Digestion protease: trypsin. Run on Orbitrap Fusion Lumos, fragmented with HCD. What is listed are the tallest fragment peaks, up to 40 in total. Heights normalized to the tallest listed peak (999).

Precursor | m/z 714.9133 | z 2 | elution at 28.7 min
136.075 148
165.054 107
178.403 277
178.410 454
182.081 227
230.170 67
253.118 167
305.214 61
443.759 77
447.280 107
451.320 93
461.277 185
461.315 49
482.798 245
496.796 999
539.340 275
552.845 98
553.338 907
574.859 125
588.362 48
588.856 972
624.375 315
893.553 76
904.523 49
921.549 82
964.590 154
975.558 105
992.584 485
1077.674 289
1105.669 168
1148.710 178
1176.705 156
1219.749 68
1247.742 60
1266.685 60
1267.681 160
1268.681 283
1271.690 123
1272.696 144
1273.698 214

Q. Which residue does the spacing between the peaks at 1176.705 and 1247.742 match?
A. For a gap of 71.037, the match is alanine (A), with residue mass 71.037.

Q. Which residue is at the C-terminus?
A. Y (tyrosine).

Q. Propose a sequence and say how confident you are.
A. (+304.21)-RPYTVAIAAY
Match probability: 0.99

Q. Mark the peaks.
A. b6++ 496.796; b8++ 588.856; b7++ 553.338; b6 992.584; b9++ 624.375; a7 1077.674; y1 182.081; b5++ 461.277; a8 1148.710; b7 1105.669; y2 253.118; b8 1176.705; a6 964.590; Y immonium 136.075; b6-NH3 975.558; b5 921.549; a5 893.553; a9 1219.749; intact tag 305.214; b9 1247.742; b5-NH3 904.523; b1 461.315

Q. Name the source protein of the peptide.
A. Complement C3 (C3, Q2UVX4, Bos taurus), residues 1184 to 1193.

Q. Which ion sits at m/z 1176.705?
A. The ion observed at m/z 1176.705 is b8. It represents the first 8 residues (RPYTVAIA), charge 1+.

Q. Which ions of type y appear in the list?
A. y1 and y2.

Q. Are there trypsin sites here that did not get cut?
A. None.